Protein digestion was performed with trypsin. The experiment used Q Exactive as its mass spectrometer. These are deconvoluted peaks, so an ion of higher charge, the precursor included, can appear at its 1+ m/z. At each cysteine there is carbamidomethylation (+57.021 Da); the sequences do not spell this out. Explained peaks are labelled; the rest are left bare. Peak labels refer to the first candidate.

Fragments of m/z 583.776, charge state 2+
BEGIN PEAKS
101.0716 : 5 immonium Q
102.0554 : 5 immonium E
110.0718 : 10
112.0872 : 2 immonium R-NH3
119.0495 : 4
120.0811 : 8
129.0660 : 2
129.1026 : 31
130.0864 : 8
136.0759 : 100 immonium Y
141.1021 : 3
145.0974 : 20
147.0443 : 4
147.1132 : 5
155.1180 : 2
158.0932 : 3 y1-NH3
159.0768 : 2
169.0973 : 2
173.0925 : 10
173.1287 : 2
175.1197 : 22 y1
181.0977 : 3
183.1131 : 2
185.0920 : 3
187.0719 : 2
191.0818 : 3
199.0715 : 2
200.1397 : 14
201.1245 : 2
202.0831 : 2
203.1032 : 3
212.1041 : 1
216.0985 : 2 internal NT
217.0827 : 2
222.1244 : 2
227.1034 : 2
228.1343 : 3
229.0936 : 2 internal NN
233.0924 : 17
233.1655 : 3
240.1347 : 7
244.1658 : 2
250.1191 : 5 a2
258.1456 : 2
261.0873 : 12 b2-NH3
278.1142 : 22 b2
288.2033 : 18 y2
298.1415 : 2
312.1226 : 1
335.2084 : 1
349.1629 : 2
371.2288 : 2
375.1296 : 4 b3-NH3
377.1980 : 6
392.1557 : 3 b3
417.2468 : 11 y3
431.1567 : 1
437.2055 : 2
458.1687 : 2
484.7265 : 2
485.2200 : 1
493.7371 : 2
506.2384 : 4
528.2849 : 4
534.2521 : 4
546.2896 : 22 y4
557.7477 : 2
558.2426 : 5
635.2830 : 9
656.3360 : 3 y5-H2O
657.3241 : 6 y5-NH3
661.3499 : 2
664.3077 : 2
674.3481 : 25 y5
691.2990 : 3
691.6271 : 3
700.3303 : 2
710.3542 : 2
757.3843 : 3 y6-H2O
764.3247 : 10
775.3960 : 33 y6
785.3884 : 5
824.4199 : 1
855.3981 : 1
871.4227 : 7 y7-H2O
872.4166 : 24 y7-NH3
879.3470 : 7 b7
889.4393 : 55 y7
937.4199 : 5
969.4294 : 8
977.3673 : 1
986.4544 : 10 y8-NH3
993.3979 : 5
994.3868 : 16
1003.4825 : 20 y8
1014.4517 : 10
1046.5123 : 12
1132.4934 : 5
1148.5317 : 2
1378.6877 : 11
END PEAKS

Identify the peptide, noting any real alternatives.
YNNTQEELR (almost certain, 99%)

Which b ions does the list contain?
b2, b3 and b7.

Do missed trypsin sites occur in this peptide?
None present.

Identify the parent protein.
Protein FAM184A/B N-terminal domain-containing protein (Tb09.211.1230, Q38E32), residues 804 to 812.